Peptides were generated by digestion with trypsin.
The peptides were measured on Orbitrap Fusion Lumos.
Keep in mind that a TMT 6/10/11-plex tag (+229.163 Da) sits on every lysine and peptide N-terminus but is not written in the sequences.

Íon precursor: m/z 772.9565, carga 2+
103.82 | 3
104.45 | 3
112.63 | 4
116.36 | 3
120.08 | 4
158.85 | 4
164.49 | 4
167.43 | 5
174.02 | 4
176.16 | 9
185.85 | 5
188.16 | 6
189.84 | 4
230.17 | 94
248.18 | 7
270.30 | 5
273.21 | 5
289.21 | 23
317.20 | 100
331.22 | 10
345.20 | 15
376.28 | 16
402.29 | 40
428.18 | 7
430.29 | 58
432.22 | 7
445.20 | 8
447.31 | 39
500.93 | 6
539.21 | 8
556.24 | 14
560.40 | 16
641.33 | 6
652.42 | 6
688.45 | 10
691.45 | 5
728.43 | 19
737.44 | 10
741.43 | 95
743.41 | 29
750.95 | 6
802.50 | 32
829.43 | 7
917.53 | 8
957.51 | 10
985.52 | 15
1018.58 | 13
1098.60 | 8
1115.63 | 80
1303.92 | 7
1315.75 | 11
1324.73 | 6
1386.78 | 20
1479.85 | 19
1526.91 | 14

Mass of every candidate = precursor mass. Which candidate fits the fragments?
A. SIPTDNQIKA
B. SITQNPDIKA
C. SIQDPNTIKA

(A)
Matched b and y fragment ions: 13 for A, 8 for B and 8 for C.

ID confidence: 99%
Identified fragments: 230.17 -> whole tag, 289.21 -> a1, 317.20 -> b1, 402.29 -> a2, 428.18 -> PTDN internal, 430.29 -> b2, 447.31 -> y2, 556.24 -> PTDNQ internal, 560.40 -> y3, 688.45 -> y4, 728.43 -> b9++, 743.41 -> b5, 802.50 -> y5, 917.53 -> y6, 985.52 -> b7, 1018.58 -> y7, 1098.60 -> b8, 1115.63 -> y8